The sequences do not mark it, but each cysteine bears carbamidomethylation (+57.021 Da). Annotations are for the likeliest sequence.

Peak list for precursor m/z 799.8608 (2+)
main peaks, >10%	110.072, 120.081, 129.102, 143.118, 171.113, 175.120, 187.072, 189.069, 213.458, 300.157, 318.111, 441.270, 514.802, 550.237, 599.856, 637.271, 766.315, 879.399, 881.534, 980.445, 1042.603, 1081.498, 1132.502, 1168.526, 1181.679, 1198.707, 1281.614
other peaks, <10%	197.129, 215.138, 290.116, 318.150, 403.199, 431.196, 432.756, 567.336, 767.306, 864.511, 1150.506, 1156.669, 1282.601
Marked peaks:
ion	m/z
y1 +R	175.120
y4 +CTN	550.237
y5 +S	637.271
y6 +E	766.315
y7 +L	879.399
y8 +T	980.445
y9 +T	1081.498
y10 +S	1168.526
y11 +I	1281.614
b2 +MG	189.069
b3 +E	318.111
b4 +I	431.196
y10-H2O	1150.506
a3	290.116
a4	403.199
internal-GE	187.072
internal-TL-H2O	197.129
internal-TL	215.138
internal-GEI	300.157
Proposed peptide: MGEISTTLESCTNR
Probability correct: 99%
Competing matches: n/a
Elemental formula: C62H107N19O26S2 | Precursor mass error: -0.3 ppm | Explained intensity: 55% | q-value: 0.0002 | Protein: C1q domain-containing protein (DPMN_045756, A0A9D4D6K5) | Residues: 49-62 | Species: Dreissena polymorpha | Measured neutral mass: 1597.707 Da

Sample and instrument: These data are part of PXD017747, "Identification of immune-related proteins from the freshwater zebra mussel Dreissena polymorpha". The sample originates from Dreissena polymorpha. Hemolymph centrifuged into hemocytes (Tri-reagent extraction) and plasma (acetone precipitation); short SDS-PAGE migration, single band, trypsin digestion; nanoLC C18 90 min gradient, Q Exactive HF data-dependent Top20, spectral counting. Enzyme: trypsin. Which instrument? Q Exactive HF.